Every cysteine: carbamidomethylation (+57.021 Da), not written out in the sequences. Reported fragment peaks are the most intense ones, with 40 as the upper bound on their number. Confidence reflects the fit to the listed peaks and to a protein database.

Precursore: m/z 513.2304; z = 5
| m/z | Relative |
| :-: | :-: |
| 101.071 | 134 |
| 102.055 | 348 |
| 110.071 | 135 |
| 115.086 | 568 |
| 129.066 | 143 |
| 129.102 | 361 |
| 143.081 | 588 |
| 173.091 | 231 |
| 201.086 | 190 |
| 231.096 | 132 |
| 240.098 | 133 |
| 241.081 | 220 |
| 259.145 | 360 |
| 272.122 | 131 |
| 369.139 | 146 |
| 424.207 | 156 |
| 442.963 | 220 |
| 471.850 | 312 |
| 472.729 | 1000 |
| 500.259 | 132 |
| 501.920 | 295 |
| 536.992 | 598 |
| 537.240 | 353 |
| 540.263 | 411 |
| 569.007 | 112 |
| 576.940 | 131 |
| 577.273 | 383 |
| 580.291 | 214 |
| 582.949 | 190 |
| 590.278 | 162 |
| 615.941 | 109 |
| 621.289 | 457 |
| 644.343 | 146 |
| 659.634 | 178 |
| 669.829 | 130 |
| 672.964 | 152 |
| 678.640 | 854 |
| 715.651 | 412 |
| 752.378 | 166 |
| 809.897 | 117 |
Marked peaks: Q immonium at 101.07, E immonium at 102.06, a2 at 115.09, int AG at 129.07, b2 at 143.08, int AE-CO at 173.09, int AE at 201.09, y4++ at 259.15, b3 at 272.12, y8++ at 424.21, y9++ at 472.73, y4-NH3 at 500.26, y14+++ at 501.92, y15+++ at 540.26, y11++ at 580.29, y16+++ at 582.95, y17+++ at 621.29, y12++ at 644.34, y18+++ at 659.63, y19+++ at 678.64, y14++ at 752.38, y15++ at 809.90
Likeliest peptide: AAEEQGDDQDSEKSKPAGSDGERR
Probability: 99%
Other candidates: none found
Modifications: none
Mass error: -2.7 ppm
Share of listed intensity explained: 63%
Cleavages seen: 13 of 23
Taxon: Homo sapiens
Observed mass: 2561.116 Da
Residues the ladder does not order: E4-Q5, S11-E12, S14-K15, A17-D20, G21-R24

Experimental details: Sample source (organism): Homo sapiens. Protein cleavage by trypsin. The experiment used HCD for fragmentation.